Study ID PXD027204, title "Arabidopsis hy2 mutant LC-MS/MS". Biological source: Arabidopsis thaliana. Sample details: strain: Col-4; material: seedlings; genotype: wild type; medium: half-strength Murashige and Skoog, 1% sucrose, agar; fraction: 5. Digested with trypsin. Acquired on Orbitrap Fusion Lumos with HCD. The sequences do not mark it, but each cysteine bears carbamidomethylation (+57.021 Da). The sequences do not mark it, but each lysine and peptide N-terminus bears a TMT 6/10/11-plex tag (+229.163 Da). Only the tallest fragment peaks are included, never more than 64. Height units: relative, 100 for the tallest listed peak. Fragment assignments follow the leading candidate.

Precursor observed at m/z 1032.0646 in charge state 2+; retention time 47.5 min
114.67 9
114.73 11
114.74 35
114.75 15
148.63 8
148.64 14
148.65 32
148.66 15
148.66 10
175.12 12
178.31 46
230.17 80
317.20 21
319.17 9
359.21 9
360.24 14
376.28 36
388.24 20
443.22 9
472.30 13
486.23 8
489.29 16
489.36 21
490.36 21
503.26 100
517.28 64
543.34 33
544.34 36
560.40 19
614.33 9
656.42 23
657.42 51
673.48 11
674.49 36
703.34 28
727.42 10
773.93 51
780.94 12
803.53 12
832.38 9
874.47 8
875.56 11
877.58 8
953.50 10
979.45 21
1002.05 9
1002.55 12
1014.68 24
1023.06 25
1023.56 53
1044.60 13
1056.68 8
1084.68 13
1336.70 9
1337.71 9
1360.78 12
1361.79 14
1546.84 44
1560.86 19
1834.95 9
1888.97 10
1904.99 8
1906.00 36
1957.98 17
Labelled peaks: 175.12 -> y1 | 319.17 -> y3 | 503.26 -> y5 | 703.34 -> y7 | 832.38 -> y8 | 979.45 -> y9 | 1336.70 -> y10 | 1546.84 -> y12 | 773.93 -> y12^2+ | 317.20 -> b1 | 388.24 -> b2 | 517.28 -> b3 | 614.33 -> b4 | 727.42 -> b5 | 1084.68 -> b6 | 1360.78 -> b8 | 1560.86 -> b10 | 780.94 -> b10^2+ | 486.23 -> y5-NH3 | 360.24 -> a2 | 489.29 -> a3 | 1056.68 -> a6 | 1023.06 -> prec-H2O^2+ | 1023.56 -> prec-NH3^2+ | 230.17 -> cleaved tag | 1337.71 -> y10 iso1 | 1361.79 -> b8 iso1
Possible peptides:
1. SAEPIKFEAEPSSGR, 0.99
Mods: only the fixed ones
Error: +2.2 ppm
Explained intensity: 50%
Bond coverage: 11 of 14
Measured neutral mass: 2062.115 Da
Residues the ladder does not order: A9-E10, P11-S12, S13-G14